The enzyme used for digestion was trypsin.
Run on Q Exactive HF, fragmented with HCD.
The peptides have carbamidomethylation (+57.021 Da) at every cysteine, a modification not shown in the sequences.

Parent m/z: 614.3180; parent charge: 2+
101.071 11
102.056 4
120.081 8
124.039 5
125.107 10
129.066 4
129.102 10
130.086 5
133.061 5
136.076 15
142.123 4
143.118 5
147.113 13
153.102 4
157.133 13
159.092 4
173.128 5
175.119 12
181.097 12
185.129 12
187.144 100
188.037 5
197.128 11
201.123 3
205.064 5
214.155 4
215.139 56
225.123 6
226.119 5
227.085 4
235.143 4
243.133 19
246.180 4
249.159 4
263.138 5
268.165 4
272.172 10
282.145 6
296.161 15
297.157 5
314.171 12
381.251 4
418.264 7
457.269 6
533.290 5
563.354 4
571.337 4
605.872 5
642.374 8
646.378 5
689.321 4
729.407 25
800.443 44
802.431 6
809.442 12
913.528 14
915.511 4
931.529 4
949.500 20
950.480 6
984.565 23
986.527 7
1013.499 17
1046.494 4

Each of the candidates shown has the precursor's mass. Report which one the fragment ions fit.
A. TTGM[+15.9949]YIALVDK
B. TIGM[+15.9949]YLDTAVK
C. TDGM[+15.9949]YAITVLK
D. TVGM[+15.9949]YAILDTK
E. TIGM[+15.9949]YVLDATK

The answer is B.

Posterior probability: 0.99
Ion assignments: 147.113 is y(1)+, 246.180 is y(2)+, 418.264 is y(4)+, 533.290 is y(5)+, 646.378 is y(6)+, 809.442 is y(7)+, 1013.499 is y(9)+, 215.139 is b(2)+, 129.102 is y(1)-H2O+, 130.086 is y(1)-NH3+, 949.500 is y(9)-CH4SO+, 197.128 is b(2)-H2O+, 187.144 is a(2)+, 136.076 is Imm-Y